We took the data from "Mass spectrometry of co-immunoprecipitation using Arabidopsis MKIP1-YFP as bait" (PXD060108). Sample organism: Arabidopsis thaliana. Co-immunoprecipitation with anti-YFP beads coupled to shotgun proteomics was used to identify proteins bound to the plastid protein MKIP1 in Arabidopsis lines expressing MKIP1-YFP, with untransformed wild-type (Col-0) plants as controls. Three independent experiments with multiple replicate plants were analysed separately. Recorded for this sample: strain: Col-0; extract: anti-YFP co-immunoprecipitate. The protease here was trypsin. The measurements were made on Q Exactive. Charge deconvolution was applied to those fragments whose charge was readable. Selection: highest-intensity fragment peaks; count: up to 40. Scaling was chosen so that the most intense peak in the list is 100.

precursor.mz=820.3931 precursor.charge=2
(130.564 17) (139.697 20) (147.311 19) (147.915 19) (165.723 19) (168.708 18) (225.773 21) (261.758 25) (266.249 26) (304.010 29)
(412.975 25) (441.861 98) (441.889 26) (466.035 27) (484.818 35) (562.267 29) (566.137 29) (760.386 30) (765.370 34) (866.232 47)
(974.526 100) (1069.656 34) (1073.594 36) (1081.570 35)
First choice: M[+15.9949]GQM[+15.9949]SVLTGTQGEIR
Match probability: 0.60
Neutral mass: 1638.772 Da
Identified fragments:
m/z 760.39: y7+
m/z 974.53: y9+
m/z 1073.59: y10+